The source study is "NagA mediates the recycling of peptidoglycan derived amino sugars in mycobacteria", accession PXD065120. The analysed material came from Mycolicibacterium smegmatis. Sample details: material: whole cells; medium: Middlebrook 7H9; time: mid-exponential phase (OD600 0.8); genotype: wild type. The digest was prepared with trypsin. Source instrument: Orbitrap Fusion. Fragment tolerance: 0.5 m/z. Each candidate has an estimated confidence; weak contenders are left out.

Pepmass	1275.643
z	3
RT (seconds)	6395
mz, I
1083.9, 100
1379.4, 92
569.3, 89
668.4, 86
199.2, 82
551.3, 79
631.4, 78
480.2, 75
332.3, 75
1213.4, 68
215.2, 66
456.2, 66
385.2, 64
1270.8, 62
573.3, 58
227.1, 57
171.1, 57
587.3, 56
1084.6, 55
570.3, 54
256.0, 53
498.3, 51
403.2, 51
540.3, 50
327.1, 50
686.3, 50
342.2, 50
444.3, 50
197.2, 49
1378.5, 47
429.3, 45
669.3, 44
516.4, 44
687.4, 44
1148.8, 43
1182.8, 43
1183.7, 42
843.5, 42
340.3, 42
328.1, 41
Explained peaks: a2+ = 215.2; y4+ = 332.3; y5-H2O+ = 385.2; y5+ = 403.2; b5+ = 516.4; b6-H2O+ = 569.3; b6+ = 587.3; y7+ = 631.4; b7-H2O+ = 668.4; b7-H2O+ iso1 = 669.3; b7+ = 686.3; y9+ = 843.5; y27++ = 1378.5
Best match: EIDGTAVVADVTDDESVNALAAQLDRVDVLVNNAGGAK
Certainty: tentative, 60%
Measured neutral mass: 3823.907 Da